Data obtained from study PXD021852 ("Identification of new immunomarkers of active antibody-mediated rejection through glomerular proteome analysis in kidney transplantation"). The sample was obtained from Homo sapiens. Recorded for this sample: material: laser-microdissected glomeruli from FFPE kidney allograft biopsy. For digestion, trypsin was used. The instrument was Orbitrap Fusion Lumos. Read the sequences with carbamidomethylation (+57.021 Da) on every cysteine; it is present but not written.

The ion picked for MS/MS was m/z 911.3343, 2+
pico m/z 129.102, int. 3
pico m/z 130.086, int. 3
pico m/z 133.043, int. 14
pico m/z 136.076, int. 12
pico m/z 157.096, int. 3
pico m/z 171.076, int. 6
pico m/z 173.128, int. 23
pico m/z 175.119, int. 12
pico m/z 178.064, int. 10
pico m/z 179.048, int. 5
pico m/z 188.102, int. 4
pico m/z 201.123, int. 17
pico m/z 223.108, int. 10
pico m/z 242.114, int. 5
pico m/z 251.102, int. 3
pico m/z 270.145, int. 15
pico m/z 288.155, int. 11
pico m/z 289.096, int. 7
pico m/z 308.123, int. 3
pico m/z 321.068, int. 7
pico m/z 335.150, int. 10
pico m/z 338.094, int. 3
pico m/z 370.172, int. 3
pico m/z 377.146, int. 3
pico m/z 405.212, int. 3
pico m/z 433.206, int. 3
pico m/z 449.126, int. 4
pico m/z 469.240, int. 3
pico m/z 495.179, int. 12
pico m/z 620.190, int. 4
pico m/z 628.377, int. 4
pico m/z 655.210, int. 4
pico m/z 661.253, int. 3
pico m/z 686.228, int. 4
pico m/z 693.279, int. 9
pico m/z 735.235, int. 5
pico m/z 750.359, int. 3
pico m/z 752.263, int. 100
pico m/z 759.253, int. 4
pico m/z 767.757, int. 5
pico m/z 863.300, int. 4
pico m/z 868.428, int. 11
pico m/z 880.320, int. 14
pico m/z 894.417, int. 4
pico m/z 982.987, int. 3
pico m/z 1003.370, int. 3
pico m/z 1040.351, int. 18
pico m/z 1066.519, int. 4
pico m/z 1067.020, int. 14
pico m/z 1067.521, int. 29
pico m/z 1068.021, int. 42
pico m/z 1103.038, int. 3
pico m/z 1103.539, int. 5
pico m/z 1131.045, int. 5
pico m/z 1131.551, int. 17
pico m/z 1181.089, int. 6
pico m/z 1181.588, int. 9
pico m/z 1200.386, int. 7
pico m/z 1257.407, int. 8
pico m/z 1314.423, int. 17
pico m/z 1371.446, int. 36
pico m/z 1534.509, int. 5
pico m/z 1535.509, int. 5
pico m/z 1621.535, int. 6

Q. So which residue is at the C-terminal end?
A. That is arginine (R).

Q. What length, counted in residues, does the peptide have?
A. 15 residues.

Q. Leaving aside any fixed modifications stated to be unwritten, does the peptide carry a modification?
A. No modifications to list.

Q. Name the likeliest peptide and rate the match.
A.
1. SLSYGGGCCQPCCCR | 0.99

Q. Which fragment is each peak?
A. 133.043 = immonium C(cam), 136.076 = immonium Y, 173.128 = a2, 175.119 = y1, 201.123 = b2, 223.108 = int(SY-CO), 251.102 = int(SY), 270.145 = b3-H2O, 288.155 = b3, 289.096 = int(CQ), 308.123 = int(SYG), 321.068 = int(CC), 335.150 = y2, 433.206 = b4-H2O, 449.126 = int(CCQ), 495.179 = y3, 655.210 = y4, 686.228 = y11++, 735.235 = y5-NH3, 752.263 = y5, 767.757 = y12++, 863.300 = y6-NH3, 880.320 = y6, 1040.351 = y7, 1200.386 = y8, 1257.407 = y9, 1314.423 = y10, 1371.446 = y11, 1534.509 = y12, 1535.509 = y12 isotope, 1621.535 = y13

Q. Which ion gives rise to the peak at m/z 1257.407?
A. m/z 1257.407 is y9: the last 9 residues (GCCQPCCCR), charge 1+.

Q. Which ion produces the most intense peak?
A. mz=752.263; ion=y5; description=the last 5 residues (PCCCR), charge 1+